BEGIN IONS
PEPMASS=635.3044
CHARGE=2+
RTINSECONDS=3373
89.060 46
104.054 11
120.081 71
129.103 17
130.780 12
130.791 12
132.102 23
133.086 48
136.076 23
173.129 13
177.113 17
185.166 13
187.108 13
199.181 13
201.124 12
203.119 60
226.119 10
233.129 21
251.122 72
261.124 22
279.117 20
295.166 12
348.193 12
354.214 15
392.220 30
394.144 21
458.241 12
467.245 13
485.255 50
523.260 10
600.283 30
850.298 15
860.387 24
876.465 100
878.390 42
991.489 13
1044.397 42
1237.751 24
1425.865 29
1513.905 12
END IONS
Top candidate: FMDPQKMPYL (confidence 0.99)
Elemental formula: C59H88N12O15S2
Theoretical neutral mass: 1268.5934 Da
Explained intensity: 56%
Order not fixed by the main ion series: F1-M2, P4-K6
Peak assignments: {"y7": 876.465, "a2": 251.122, "F immonium": 120.081, "internal PQKM": 485.255, "b7": 878.390, "y3": 392.220, "b7-H2O": 860.387, "y1": 132.102, "Y immonium": 136.076, "internal PY": 261.124, "b3": 394.144, "internal PY-CO": 233.129, "b2": 279.117, "internal PQK": 354.214, "y8": 991.489, "y2": 295.166, "M immonium": 104.054, "y4": 523.260, "internal PQ": 226.119}

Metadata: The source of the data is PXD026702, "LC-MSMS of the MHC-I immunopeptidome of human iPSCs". The specimen is from Homo sapiens. Experimental condition: strain: hiPSC22; material: cells; treatment: interferon gamma; dose: 40 ng/mL; time: 72 hours; extract: MHC class I immunoprecipitation (W6/32). Enzyme field: none; sample not digested. For these measurements the instrument was Q Exactive HF.